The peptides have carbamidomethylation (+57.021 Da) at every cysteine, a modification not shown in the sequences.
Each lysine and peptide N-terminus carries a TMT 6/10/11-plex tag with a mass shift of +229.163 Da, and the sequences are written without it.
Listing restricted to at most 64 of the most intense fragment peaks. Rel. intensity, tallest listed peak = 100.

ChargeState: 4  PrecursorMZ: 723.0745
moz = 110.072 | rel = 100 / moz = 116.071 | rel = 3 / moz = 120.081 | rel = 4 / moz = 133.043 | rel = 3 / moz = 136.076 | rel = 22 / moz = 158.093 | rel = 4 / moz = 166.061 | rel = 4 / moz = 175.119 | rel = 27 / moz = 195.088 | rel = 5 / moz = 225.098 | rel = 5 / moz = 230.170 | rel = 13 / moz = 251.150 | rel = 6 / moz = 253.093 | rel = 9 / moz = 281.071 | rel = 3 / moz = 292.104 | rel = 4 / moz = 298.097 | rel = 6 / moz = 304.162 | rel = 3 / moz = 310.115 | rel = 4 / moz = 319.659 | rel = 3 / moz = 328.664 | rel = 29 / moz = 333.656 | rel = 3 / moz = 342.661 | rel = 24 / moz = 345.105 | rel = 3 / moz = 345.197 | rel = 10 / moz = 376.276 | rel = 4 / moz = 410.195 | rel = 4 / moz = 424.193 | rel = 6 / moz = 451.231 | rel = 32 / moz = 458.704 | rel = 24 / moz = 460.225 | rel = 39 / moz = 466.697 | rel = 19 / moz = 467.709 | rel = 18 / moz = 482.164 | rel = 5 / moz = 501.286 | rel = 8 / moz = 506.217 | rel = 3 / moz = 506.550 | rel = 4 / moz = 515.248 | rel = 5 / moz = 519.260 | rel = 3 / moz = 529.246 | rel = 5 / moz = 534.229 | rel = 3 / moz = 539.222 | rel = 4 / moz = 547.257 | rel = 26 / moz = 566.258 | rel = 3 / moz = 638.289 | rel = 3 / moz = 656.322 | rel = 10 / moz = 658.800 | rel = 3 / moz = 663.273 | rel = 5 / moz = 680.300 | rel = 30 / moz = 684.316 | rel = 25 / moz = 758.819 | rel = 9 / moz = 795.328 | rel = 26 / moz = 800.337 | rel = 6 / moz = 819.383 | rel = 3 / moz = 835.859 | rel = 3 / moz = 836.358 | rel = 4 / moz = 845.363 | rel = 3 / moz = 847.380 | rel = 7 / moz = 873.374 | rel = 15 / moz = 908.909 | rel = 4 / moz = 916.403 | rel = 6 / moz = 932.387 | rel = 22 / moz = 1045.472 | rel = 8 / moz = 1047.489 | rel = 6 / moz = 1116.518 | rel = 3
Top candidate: DDSHYSLCHGDTAGVIHDNDFER
P(correct): 0.99
Other possibilities: none
PTMs: only the fixed ones
Calculated monoisotopic mass: 2888.2623 Da
Error: +2.3 ppm
Share of listed intensity explained: 88%
Cleavages seen: 17 of 22
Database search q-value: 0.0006
From protein: Protein phosphatase 1 regulatory subunit 3A (Ppp1r3a, Q99MR9)
Neutral mass: 2888.269 Da
Residues the ladder does not order: C8-D11, T12-G14
Matched peaks: 110.072 -> imm H, 460.225 -> b2, 451.231 -> y3, 680.300 -> y5, 175.119 -> y1, 795.328 -> y6, 547.257 -> b3, 684.316 -> b4, 342.661 -> b4++, 458.704 -> b6-H2O++, 136.076 -> imm Y, 932.387 -> y7, 466.697 -> y7++, 467.709 -> b6++, 873.374 -> b14++, 230.170 -> tag ion, 656.322 -> a4, 345.197 -> b1, 758.819 -> b11++, 253.093 -> HD internal, 1045.472 -> y8, 847.380 -> b5, 424.193 -> b5++, 800.337 -> b12-H2O++, 916.403 -> b6-H2O, 1047.489 -> b7, 298.097 -> CH internal, 251.150 -> IH internal, 195.088 -> HG internal, 663.273 -> y5-NH3, 225.098 -> SH internal, 515.248 -> b7-H2O++, 529.246 -> b3-H2O, 482.164 -> HDND internal, 310.115 -> HGD internal, 120.081 -> imm F, 836.358 -> b13-H2O++ isotope, 158.093 -> y1-NH3, 506.550 -> b11+++ isotope, 566.258 -> y4, 819.383 -> a5, 333.656 -> b4-H2O++, 133.043 -> imm C(cam), 304.162 -> y2, 506.217 -> b11+++, 835.859 -> b13-H2O++, 519.260 -> a3, 345.105 -> DND internal

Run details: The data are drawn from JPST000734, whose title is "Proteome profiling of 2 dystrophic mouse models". The biological source of the sample is Mus musculus. Recorded for this sample: strain: C57BL/6 background; material: tibialis anterior muscle; health: mixed: healthy and Duchenne muscular dystrophy models; time: 16 weeks of age; multiplexed genotypes: wild type, mdx, mdx52 (3 mice each); fraction: IEF fraction 37. Protein cleavage by trypsin. Tandem mass spectra were obtained on Q Exactive by means of HCD fragmentation.